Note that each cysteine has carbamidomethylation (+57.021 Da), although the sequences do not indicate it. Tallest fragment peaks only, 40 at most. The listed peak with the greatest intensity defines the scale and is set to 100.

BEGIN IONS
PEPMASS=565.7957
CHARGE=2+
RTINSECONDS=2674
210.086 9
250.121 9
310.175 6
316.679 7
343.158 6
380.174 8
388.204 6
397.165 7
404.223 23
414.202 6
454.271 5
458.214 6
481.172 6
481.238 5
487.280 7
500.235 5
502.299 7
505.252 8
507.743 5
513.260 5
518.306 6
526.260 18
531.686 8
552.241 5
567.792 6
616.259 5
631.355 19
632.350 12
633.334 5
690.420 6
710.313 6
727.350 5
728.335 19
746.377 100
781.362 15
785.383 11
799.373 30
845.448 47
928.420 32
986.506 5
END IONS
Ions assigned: y4 (404.223) | y6 +NI (631.355) | y7 +D (746.377) | y8 +V (845.448) | b5 (500.235) | b7 +NI (727.350) | b8-NH3 (781.362) | int(DNI) (343.158)
Interpretation: DGLVDNIATGR
Reliability: 0.90
Not ruled out: none in contention
Chemical formula: C46H79N15O18 | Theoretical neutral mass: 1129.5728 Da | Mass error: +3.6 ppm | Explained intensity: 43% | Bonds covered: 4 of 10 | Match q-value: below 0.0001 | Protein: Iron complex outermembrane recepter protein (SAMN05444388_113106, A0A1M5UDH3) | Residues: 278-288 | Species: Flavobacterium johnsoniae | Order not fixed by the main ion series: D1-L3, N6-I7, A8-R11

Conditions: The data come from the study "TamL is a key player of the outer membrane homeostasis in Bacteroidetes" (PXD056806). Organism of origin: Flavobacterium johnsoniae. Experimental condition: medium: CYE medium. Proteolysis was carried out with trypsin. Acquired on timsTOF Pro.